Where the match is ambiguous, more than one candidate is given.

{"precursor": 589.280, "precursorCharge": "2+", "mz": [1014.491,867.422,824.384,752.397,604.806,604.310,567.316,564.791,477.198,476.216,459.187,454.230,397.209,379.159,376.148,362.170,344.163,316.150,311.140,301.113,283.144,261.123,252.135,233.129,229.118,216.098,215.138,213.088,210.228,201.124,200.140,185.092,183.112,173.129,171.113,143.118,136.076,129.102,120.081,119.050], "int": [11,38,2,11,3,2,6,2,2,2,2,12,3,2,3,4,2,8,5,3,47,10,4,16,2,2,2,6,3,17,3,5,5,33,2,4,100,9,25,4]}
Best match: YFDGQIGSYK 0.99
Mods: none
Matched intensity: 65%
Bond coverage: 6 of 9
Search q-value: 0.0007
Observed mass: 1176.545 Da
Order not shown by the fragments: G4-Q5, S8-K10
Peaks accounted for: 136.076 (Y immonium) | 283.144 (a2) | 867.422 (y8) | 120.081 (F immonium) | 454.230 (y4) | 752.397 (y7) | 1014.491 (y9) | 129.102 (y1-H2O) | 567.316 (y5) | 311.140 (b2) | 143.118 (int. IG-CO) | 397.209 (y3) | 301.113 (int. DGQ) | 171.113 (int. IG)

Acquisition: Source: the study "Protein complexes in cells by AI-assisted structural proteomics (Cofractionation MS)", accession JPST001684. In terms of species, the sample is from Bacillus subtilis subsp. subtilis str. 168. Sample conditions: strain: 168. Digestion was done with trypsin. Source instrument: Q Exactive.